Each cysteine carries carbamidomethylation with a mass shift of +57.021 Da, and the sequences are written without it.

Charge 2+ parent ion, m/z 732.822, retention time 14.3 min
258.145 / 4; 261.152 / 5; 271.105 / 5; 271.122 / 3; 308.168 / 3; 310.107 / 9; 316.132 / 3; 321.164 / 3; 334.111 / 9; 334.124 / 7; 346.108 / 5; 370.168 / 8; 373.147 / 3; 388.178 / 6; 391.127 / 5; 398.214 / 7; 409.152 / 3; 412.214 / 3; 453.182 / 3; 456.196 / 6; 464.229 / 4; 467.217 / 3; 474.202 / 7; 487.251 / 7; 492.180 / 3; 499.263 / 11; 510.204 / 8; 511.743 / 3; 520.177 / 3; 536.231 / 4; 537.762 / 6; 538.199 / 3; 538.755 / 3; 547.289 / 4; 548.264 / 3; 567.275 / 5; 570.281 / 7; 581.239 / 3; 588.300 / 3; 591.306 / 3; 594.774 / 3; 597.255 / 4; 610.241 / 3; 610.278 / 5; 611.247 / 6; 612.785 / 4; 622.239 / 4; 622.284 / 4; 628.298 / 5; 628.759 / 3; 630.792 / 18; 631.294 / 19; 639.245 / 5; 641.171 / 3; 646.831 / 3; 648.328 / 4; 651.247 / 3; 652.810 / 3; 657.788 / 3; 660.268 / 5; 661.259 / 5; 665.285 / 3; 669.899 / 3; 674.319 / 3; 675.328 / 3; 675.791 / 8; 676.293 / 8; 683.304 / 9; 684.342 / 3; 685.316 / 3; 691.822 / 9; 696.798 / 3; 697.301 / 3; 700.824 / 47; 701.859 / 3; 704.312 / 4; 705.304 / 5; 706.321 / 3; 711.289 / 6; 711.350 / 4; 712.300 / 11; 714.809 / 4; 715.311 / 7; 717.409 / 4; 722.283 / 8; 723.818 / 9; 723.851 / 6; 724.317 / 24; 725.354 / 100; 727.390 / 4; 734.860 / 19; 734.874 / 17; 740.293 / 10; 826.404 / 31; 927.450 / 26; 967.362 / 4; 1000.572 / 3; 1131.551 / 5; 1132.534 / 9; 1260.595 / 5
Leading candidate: GM[+15.9949]EGFTTPETHNK
ID confidence: 0.99
Modified residues: oxidation on M2; Chemical formula: C61H93N17O23S; Calculated mass: 1463.6351 Da; Matched intensity: 54%; Backbone bonds with an ion: 11 of 12; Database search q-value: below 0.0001; Stretches of unproven order: N12-K13
Identified fragments: 261.152 y2 | 398.214 y3 | 499.263 y4 | 628.298 y5 | 725.354 y6 | 826.404 y7 | 927.450 y8 | 464.229 y8++ | 537.762 y9++ | 1131.551 y10 | 1260.595 y11 | 630.792 y11++ | 704.312 y12++ | 334.111 b3 | 391.127 b4 | 538.199 b5 | 639.245 b6 | 740.293 b7 | 622.284 y11-NH3++ | 520.177 b5-H2O | 676.293 b7-CH4SO | 722.283 b7-H2O | 651.247 b12-NH3++ | 611.247 a6 | 712.300 a7 | 700.824 parent-CH4SO++ | 723.818 parent-H2O++ | 724.317 parent-NH3++ | 631.294 y11++ M+1

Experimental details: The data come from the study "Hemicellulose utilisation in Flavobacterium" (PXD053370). The biological material was derived from Flavobacterium sp. F52. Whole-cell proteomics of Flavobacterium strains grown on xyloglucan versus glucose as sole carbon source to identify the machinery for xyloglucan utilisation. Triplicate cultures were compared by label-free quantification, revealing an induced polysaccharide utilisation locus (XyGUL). Peptides were generated by digestion with trypsin. The mass spectrometer was Orbitrap Fusion.